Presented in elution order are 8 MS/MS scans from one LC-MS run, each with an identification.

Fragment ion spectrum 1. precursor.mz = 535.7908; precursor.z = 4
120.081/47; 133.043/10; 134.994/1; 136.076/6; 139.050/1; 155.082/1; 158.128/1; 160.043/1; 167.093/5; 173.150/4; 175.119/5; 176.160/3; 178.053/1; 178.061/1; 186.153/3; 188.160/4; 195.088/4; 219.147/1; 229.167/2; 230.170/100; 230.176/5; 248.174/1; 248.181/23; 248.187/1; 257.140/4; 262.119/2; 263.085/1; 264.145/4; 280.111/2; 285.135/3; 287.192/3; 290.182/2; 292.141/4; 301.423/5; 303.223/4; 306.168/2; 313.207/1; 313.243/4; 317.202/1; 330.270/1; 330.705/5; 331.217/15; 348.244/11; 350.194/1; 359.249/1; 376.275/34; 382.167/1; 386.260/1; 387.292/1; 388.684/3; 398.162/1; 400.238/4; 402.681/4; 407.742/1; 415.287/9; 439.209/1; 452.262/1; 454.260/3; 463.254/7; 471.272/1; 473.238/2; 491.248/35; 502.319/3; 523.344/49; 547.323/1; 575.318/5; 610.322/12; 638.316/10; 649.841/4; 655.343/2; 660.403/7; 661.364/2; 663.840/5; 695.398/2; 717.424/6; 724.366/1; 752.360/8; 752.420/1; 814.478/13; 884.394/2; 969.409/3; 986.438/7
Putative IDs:
1. (+229.16)-TC(+57.02)FNC(+57.02)GK(+229.16)PGHFK(+229.16) (confidence 99%)
Marked peaks:
- 376.275: y1
- 523.344: y2
- 660.403: y3
- 330.705: y3(2+)
- 717.424: y4
- 814.478: y5
- 407.742: y5(2+)
- 331.217: b1
- 491.248: b2
- 638.316: b3
- 752.360: b4
- 969.409: b6
- 663.840: b7(2+)
- 359.249: y1-NH3
- 473.238: b2-H2O
- 303.223: a1
- 463.254: a2
- 610.322: a3
- 724.366: a4
- 155.082: int(PG)
- 167.093: int(GH-CO)
- 195.088: int(GH)
- 257.140: int(HF-CO)
- 262.119: int(FN)
- 285.135: int(HF)
- 292.141: int(PGH)
- 387.292: int(GK(+229.16)-CO)
- 415.287: int(GK(+229.16))
- 439.209: int(PGHF)
- 575.318: int(C(+57.02)GK(+229.16))
- 120.081: immonium F
- 133.043: immonium C(cam)
- 230.170: cleaved tag

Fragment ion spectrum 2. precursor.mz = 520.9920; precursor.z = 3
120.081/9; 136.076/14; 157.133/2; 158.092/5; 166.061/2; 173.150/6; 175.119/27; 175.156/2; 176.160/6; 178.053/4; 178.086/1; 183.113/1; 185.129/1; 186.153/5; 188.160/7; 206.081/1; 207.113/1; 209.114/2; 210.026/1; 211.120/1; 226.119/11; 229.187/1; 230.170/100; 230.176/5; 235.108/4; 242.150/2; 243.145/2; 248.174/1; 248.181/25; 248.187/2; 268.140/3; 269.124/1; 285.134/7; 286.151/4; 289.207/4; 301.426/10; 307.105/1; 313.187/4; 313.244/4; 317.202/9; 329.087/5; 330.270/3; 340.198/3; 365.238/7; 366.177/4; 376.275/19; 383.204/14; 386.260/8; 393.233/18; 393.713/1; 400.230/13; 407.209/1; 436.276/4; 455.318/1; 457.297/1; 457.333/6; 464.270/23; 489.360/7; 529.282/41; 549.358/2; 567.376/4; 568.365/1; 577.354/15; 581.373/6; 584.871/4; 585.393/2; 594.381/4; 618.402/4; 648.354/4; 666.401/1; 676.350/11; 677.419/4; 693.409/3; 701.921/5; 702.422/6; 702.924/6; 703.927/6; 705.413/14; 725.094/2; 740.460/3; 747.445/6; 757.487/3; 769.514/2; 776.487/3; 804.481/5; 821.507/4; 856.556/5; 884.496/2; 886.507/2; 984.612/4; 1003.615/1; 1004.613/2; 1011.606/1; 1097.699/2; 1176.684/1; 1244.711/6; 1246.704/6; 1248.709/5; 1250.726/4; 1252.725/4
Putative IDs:
1. (+229.16)-YALQVK(+229.16)PQR (confidence 99%)
Marked peaks:
- 175.119: y1
- 400.230: y3
- 757.487: y4
- 856.556: y5
- 984.612: y6
- 1097.699: y7
- 549.358: y7(2+)
- 584.871: y8(2+)
- 393.233: b1
- 464.270: b2
- 577.354: b3
- 705.413: b4
- 804.481: b5
- 581.373: b6(2+)
- 158.092: y1-NH3
- 286.151: y2-NH3
- 383.204: y3-NH3
- 740.460: y4-NH3
- 365.238: a1
- 436.276: a2
- 677.419: a4
- 776.487: a5
- 313.187: int(ALQ)
- 585.393: int(QVK(+229.16))
- 136.076: immonium Y
- 230.170: cleaved tag

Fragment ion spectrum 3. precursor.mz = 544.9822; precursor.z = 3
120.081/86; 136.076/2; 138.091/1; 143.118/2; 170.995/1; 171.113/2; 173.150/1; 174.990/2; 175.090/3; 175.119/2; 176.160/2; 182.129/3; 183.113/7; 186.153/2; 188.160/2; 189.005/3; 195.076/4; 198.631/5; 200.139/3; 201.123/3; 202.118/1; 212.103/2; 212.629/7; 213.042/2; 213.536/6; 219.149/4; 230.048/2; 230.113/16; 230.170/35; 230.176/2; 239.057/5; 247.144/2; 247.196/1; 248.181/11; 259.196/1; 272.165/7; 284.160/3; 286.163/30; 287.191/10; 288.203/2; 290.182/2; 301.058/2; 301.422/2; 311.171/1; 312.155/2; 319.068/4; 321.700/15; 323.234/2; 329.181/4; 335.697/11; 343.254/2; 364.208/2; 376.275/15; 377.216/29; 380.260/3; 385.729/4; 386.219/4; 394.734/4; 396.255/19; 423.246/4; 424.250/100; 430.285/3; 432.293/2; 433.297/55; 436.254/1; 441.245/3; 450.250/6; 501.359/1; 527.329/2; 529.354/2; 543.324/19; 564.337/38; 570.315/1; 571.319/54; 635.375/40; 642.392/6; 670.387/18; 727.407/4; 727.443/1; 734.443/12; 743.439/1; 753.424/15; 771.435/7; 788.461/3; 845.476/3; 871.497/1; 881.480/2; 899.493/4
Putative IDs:
1. (+229.16)-GHFVTQVAMGK(+229.16) (confidence 99%)
Marked peaks:
- 376.275: y1
- 433.297: y2
- 564.337: y3
- 635.375: y4
- 734.443: y5
- 287.191: b1
- 424.250: b2
- 212.629: b2(2+)
- 571.319: b3
- 286.163: b3(2+)
- 670.387: b4
- 335.697: b4(2+)
- 771.435: b5
- 386.219: b5(2+)
- 899.493: b6
- 450.250: b6(2+)
- 845.476: y6-NH3
- 753.424: b5-H2O
- 377.216: b5-H2O(2+)
- 881.480: b6-H2O
- 441.245: b6-H2O(2+)
- 259.196: a1
- 396.255: a2
- 543.324: a3
- 642.392: a4
- 743.439: a5
- 871.497: a6
- 143.118: int(VA-CO)
- 171.113: int(VA)
- 183.113: int(VT-H2O)
- 201.123: int(VT)
- 202.118: int(TQ-CO)
- 212.103: int(TQ-H2O)
- 219.149: int(FV-CO)
- 230.113: int(TQ)
- 247.144: int(FV)
- 311.171: int(VTQ-H2O)
- 329.181: int(VTQ)
- 120.081: immonium F
- 230.170: cleaved tag

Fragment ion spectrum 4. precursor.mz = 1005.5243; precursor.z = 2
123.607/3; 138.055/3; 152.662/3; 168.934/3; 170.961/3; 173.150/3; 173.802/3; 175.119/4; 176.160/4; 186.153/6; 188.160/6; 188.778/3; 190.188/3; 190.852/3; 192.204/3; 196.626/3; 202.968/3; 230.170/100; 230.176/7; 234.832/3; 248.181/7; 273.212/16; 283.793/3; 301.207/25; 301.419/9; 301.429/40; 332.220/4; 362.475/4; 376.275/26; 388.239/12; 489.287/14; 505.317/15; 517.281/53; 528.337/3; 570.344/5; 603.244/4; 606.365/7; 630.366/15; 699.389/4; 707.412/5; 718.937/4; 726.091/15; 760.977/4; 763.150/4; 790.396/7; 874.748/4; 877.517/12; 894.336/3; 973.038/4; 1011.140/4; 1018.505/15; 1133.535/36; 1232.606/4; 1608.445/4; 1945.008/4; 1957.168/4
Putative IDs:
1. (+229.16)-ASEIC(+57.02)LDDVATTEK(+229.16) (confidence 99%)
Marked peaks:
- 376.275: y1
- 505.317: y2
- 606.365: y3
- 707.412: y4
- 877.517: y6
- 301.207: b1
- 388.239: b2
- 517.281: b3
- 630.366: b4
- 790.396: b5
- 1018.505: b7
- 1133.535: b8
- 1232.606: b9
- 273.212: a1
- 489.287: a3
- 230.170: cleaved tag

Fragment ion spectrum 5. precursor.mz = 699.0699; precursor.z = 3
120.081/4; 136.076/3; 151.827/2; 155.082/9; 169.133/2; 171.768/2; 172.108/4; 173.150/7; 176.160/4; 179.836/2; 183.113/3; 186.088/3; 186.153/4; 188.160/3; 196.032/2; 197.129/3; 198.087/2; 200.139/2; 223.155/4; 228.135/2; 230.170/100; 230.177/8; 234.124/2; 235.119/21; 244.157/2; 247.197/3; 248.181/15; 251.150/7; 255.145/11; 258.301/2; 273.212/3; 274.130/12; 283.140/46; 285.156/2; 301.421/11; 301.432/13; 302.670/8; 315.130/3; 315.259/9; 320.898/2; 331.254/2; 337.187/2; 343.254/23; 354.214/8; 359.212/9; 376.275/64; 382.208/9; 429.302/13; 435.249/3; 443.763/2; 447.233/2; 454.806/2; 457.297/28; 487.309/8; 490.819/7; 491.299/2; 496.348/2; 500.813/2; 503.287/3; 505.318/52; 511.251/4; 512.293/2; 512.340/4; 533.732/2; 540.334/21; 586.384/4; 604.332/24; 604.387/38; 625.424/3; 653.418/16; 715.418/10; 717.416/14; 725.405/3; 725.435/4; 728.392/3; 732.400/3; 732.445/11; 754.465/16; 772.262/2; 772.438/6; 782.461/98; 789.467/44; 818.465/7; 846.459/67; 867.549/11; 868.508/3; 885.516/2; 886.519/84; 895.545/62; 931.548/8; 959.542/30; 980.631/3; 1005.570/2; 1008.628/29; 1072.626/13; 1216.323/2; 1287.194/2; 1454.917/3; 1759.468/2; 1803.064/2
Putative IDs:
1. (+229.16)-LNM(+15.99)LEIIHPGQVEK(+229.16) (confidence 99%)
Marked peaks:
- 376.275: y1
- 505.318: y2
- 604.387: y3
- 732.445: y4
- 789.467: y5
- 886.519: y6
- 443.763: y6(2+)
- 512.293: y7(2+)
- 343.254: b1
- 457.297: b2
- 604.332: b3
- 717.416: b4
- 846.459: b5
- 959.542: b6
- 1072.626: b7
- 487.309: y2-H2O
- 244.157: y2-H2O(2+)
- 715.418: y4-NH3
- 772.438: y5-NH3
- 868.508: y6-H2O
- 435.249: y6-NH3(2+)
- 1005.570: y7-H2O
- 503.287: y7-H2O(2+)
- 540.334: b3-CH4SO
- 653.418: b4-CH4SO
- 782.461: b5-CH4SO
- 895.545: b6-CH4SO
- 1008.628: b7-CH4SO
- 315.259: a1
- 429.302: a2
- 818.465: a5
- 931.548: a6
- 155.082: int(PG)
- 186.088: int(GQ)
- 200.139: int(QV-CO)
- 223.155: int(IH-CO)
- 228.135: int(QV)
- 235.119: int(HP)
- 251.150: int(IH)
- 283.140: int(PGQ)
- 285.156: int(GQV)
- 382.208: int(PGQV)
- 511.251: int(PGQVE)
- 230.170: cleaved tag

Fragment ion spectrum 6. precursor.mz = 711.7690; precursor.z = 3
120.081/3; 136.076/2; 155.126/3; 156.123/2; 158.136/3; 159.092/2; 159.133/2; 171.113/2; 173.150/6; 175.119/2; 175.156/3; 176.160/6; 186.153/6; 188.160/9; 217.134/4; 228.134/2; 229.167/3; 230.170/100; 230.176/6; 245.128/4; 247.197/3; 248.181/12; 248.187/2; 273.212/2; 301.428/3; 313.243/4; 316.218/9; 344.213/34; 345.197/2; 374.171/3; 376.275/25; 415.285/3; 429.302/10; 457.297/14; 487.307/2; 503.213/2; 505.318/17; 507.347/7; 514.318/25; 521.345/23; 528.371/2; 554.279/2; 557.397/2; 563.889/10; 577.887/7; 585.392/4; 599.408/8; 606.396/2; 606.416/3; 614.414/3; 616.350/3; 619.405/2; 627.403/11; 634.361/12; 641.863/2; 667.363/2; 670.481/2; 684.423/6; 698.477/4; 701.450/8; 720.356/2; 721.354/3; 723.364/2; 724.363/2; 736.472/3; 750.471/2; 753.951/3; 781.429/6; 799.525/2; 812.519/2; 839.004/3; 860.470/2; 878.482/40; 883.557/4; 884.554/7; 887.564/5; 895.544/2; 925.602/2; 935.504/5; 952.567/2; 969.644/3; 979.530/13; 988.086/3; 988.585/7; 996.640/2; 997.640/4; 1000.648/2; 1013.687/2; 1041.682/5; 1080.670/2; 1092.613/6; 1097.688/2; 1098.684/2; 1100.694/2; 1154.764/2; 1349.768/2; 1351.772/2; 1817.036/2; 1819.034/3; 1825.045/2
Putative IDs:
1. (+229.16)-NLGIGK(+229.16)ITPFEEK(+229.16) (confidence 99%)
Marked peaks:
- 376.275: y1
- 505.318: y2
- 634.361: y3
- 781.429: y4
- 878.482: y5
- 979.530: y6
- 1092.613: y7
- 753.951: y9(2+)
- 839.004: y11(2+)
- 895.544: y12(2+)
- 344.213: b1
- 457.297: b2
- 514.318: b3
- 627.403: b4
- 684.423: b5
- 1041.682: b6
- 521.345: b6(2+)
- 1154.764: b7
- 577.887: b7(2+)
- 750.471: b10(2+)
- 487.307: y2-H2O
- 616.350: y3-H2O
- 860.470: y5-H2O
- 619.405: b8-H2O(2+)
- 316.218: a1
- 429.302: a2
- 599.408: a4
- 1013.687: a6
- 171.113: int(LG)
- 217.134: int(PF-CO)
- 228.134: int(GIG)
- 245.128: int(PF)
- 374.171: int(PFE)
- 415.285: int(GK(+229.16))
- 503.213: int(PFEE)
- 528.371: int(IGK(+229.16))
- 585.392: int(GIGK(+229.16))
- 120.081: immonium F
- 230.170: cleaved tag

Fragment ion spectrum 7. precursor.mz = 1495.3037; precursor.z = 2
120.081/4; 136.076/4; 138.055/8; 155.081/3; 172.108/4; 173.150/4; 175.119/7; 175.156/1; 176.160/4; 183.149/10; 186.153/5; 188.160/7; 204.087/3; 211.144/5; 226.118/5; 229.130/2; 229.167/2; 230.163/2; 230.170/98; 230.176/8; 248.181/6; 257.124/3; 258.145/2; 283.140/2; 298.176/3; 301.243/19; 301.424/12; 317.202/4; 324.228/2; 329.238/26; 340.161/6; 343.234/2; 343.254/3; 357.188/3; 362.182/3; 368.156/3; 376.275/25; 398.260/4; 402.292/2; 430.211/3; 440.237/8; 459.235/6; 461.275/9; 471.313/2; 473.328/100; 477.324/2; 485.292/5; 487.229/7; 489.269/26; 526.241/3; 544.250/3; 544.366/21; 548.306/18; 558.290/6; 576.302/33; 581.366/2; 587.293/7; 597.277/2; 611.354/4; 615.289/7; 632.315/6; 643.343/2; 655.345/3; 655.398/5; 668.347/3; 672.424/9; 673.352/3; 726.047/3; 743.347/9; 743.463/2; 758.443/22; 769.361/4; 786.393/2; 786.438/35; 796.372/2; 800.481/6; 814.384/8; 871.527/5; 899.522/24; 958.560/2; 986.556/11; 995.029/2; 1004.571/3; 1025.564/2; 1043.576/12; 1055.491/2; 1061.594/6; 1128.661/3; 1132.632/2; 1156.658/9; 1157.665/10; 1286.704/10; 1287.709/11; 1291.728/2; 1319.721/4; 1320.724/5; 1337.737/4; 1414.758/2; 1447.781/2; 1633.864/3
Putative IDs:
1. (+229.16)-VC(+57.02)SPIISGLYQGAGAPGAGGFGAQAPK(+229.16) (confidence 99%)
Marked peaks:
- 376.275: y1
- 473.328: y2
- 544.366: y3
- 672.424: y4
- 743.463: y5
- 800.481: y6
- 1004.571: y8
- 1061.594: y9
- 1132.632: y10
- 1286.704: y12
- 1414.758: y14
- 329.238: b1
- 489.269: b2
- 576.302: b3
- 673.352: b4
- 786.438: b5
- 899.522: b6
- 986.556: b7
- 1043.576: b8
- 1156.658: b9
- 1319.721: b10
- 1447.781: b11
- 655.398: y4-NH3
- 558.290: b3-H2O
- 655.345: b4-H2O
- 1025.564: b8-H2O
- 301.243: a1
- 461.275: a2
- 548.306: a3
- 758.443: a5
- 871.527: a6
- 958.560: a7
- 1128.661: a9
- 1291.728: a10
- 155.081: int(PG)
- 183.149: int(PI-CO)
- 211.144: int(PI)
- 226.118: int(GAP)
- 257.124: int(QGA)
- 258.145: int(ISG)
- 283.140: int(GAPG)
- 298.176: int(SPI)
- 324.228: int(PII)
- 340.161: int(PGAGG)
- 487.229: int(PGAGGF)
- 581.366: int(PIISGL)
- 120.081: immonium F
- 136.076: immonium Y
- 230.170: cleaved tag
- 1157.665: b9+i
- 1287.709: y12+i
- 1320.724: b10+i

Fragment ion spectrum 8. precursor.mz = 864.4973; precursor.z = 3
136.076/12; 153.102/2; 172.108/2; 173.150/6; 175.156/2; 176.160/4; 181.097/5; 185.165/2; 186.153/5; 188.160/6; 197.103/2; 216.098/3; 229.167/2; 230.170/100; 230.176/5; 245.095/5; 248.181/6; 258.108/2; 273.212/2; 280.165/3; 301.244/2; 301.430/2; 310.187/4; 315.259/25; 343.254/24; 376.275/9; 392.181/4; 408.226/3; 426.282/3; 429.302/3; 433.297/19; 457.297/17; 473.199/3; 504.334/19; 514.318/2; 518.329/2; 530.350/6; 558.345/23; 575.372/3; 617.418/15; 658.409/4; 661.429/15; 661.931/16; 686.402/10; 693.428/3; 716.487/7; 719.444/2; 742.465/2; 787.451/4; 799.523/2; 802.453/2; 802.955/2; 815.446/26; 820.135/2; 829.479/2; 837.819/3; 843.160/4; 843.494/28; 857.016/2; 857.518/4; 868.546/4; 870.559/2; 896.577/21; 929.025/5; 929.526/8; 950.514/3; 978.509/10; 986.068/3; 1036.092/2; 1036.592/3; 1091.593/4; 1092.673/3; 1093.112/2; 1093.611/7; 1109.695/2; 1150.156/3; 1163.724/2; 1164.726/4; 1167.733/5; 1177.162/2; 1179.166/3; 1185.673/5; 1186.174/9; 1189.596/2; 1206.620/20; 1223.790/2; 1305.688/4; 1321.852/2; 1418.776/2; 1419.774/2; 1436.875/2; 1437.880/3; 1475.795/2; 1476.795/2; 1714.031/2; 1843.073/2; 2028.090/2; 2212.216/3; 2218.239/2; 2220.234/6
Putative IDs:
1. (+229.16)-INTQEYLDVLGRPM(+15.99)VLAGK(+229.16) (confidence 99%)
Marked peaks:
- 376.275: y1
- 433.297: y2
- 504.334: y3
- 617.418: y4
- 716.487: y5
- 693.428: y11(2+)
- 343.254: b1
- 457.297: b2
- 558.345: b3
- 686.402: b4
- 815.446: b5
- 978.509: b6
- 1091.593: b7
- 1206.620: b8
- 1305.688: b9
- 1418.776: b10
- 1475.795: b11
- 799.523: y6-CH4SO
- 896.577: y7-CH4SO
- 1109.695: y9-CH4SO
- 1321.852: y11-CH4SO
- 661.429: y11-CH4SO(2+)
- 1436.875: y12-CH4SO
- 1189.596: b8-NH3
- 315.259: a1
- 429.302: a2
- 530.350: a3
- 658.409: a4
- 787.451: a5
- 950.514: a6
- 843.160: precursor-CH4SO(3+)
- 392.181: int(YLD)
- 426.282: int(VLGR)
- 473.199: int(NTQE)
- 136.076: immonium Y
- 230.170: cleaved tag
- 661.931: y11-CH4SO(2+)+i
- 1419.774: b10+i
- 1437.880: y12-CH4SO+i
- 1476.795: b11+i

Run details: The specimen is from Mus musculus. Recorded for this sample: run type: fraction series; material: hippocampus; time: 12 months of age; extract: RIPA-insoluble fraction (8 M urea, 2% SDS); tmt mix: wild type and N40K transgenic; fraction: 29. The sample was digested using trypsin. Fragmentation by HCD; spectra measured on Q Exactive HF.